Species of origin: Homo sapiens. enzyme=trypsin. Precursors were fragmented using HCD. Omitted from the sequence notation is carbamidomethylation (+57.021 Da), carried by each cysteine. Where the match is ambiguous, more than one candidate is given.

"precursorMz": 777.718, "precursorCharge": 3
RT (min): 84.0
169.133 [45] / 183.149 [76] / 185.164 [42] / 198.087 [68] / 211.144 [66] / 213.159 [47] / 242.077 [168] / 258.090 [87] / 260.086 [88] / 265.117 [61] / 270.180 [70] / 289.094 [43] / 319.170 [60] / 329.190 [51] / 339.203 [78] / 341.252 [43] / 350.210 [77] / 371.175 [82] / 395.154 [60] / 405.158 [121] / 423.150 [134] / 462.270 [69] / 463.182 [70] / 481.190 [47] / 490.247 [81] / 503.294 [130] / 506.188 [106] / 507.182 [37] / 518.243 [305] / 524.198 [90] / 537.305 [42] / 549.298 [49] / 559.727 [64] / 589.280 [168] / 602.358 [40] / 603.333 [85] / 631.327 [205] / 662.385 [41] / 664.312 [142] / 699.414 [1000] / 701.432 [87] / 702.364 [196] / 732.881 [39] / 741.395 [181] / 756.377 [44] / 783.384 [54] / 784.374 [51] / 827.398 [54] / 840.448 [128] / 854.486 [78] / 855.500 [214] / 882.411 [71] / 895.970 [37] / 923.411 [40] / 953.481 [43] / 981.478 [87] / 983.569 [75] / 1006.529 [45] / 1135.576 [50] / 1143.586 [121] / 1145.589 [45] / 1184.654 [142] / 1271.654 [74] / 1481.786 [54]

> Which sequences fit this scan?
[+43.0058]-SEYTQPTPIQCQGVPVALSGR (confidence 99%)

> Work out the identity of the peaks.
319.170: y3
503.294: y5
602.358: y6
699.414: y7
350.210: y7²⁺
855.500: y9
983.569: y10
1143.586: y11
1271.654: y12
1481.786: y14
741.395: y14²⁺
840.448: y16²⁺
260.086: b2
423.150: b3
524.198: b4
732.881: y14-NH3²⁺
895.970: y17-NH3²⁺
242.077: b2-H2O
506.188: b4-H2O
395.154: a3
183.149: PI-CO internal
211.144: PI internal
265.117: YT internal
289.094: QC internal
339.203: PIQ internal
537.305: PTPIQ internal

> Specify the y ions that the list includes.
y3, y5, y6, y7, y9, y10, y11, y12, y14 and y16.

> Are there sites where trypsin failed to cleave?
Zero.

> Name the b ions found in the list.
b2, b3 and b4.